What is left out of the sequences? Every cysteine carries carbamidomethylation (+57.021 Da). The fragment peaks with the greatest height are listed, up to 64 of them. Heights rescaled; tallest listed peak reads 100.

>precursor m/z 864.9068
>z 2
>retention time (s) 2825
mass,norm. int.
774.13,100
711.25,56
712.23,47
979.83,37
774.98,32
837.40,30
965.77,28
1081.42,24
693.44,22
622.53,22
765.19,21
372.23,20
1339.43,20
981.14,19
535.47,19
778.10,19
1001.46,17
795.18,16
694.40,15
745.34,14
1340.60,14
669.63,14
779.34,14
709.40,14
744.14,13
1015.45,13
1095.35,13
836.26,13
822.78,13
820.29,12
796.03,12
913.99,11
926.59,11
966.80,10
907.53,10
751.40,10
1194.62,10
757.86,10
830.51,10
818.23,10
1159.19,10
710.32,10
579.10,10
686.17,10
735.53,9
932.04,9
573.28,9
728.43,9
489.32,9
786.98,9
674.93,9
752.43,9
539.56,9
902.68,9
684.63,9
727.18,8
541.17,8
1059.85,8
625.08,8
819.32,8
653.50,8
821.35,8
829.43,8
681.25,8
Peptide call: [-17.0265]-QAPPSADTAGDLSYPQK
P(correct): 0.98
Error: -0.7 ppm
Intensity explained: 20%
Backbone bonds with an ion: 6 of 16
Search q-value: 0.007
Protein: Succinate dehydrogenase flavoprotein subunit (TCDM_04262, V5BR79)
Location: 383-399
Peak labels:
mz,ion
372.23,y3
535.47,y4 or b6
622.53,y5
735.53,y6
751.40,b8
774.13,y15++
907.53,y8
1194.62,y11 or b13

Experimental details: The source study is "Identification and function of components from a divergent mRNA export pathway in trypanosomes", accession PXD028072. In terms of species, the sample is from Trypanosoma cruzi Dm28c. Recorded for this sample: strain: Dm28c; treatment: pull-down bait TceIF4AIII. Proteins were subjected to digestion with trypsin. The peptides were measured on LTQ Orbitrap XL ETD. Fragment tolerance: 0.5 m/z.